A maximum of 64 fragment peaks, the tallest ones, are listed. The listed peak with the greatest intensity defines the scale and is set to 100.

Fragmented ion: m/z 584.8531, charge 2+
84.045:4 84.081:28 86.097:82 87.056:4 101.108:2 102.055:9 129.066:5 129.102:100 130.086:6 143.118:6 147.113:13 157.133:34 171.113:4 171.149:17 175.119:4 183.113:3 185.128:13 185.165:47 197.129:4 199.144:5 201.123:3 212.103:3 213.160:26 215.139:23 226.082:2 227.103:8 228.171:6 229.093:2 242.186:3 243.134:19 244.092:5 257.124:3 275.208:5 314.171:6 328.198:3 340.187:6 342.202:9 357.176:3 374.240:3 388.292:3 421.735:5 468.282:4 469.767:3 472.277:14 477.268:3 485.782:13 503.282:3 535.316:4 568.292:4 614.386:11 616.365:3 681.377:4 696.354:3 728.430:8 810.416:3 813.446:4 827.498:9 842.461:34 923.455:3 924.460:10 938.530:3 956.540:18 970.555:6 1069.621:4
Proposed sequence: VLEVNPELKK (prob. 99%)
Modifications: none
Formula: C53H93N13O16
Intensity explained: 58%
Backbone bonds with an ion: 8 of 9
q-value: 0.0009
Source protein: 4-hydroxy-3-methylbut-2-enyl diphosphate reductase (ispH, L7VNY7)
Protein positions: 620-629
Taxon: Thermoclostridium stercorarium
Marked peaks: y1 (147.11), y2 (275.21), y3 (388.29), y5 (614.39), y6 (728.43), y7 (827.50), y8 (956.54), y9 (1069.62), y9++ (535.32), b2 (213.16), b3 (342.20), y1-H2O (129.10), y1-NH3 (130.09), y8-H2O (938.53), y8-H2O++ (469.77), b9-NH3++ (503.28), a2 (185.17), internal-PEL (340.19), internal-PELK (468.28), Imm-E-H2O (84.05), Imm-K-NH3 (84.08), Imm-L/I (86.10), Imm-N (87.06), Imm-K (101.11), Imm-E (102.06)

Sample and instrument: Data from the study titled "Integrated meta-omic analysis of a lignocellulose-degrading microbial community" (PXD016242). Sample conditions: organism: SEM1b microbial consortium (Ruminiclostridium thermocellum, Coprothermobacter proteolyticus, Methanothermobacter thermautotrophicus and others); material: cells from culture; medium: spruce cellulose medium; time: 23 h. Enzymatic digestion was performed using trypsin. The spectra come from Q Exactive, and fragmentation was by HCD.